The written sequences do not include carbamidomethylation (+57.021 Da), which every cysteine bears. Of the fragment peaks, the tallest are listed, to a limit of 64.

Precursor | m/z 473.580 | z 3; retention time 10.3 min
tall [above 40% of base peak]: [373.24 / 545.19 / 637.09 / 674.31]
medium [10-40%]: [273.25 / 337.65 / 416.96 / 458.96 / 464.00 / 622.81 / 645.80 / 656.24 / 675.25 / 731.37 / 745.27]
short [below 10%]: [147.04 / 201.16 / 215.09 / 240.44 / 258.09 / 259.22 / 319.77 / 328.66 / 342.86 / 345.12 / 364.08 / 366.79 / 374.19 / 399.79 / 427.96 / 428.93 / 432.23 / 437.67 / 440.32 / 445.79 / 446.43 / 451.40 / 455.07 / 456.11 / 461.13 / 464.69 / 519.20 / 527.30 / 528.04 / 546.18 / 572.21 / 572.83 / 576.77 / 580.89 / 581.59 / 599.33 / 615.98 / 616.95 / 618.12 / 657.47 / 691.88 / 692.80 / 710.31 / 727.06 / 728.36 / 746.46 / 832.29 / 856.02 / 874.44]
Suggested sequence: TAELMQAEEKLR, highly likely
Formula: C59H103N17O21S | Theoretical neutral mass: 1417.7235 Da | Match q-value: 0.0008 | Neutral mass: 1417.718 Da
Annotation: y4 (545.19), y4^2 (273.25), y5 (674.31), b8 (874.44), b11^2 (622.81), y4-H2O (527.30), b6^2 or y5^2 (337.65), b7-H2O^2 or y6-H2O^2 (364.08), y6^2 or b7^2 (373.24), y5-H2O or b6-H2O (656.24), y6 or b7 (745.27), y5 M+1 (675.25)

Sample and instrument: Peptides were generated by digestion with trypsin. Mass spectrometer LTQ Orbitrap, fragmentation CID. Fragment tolerance: 0.5 m/z.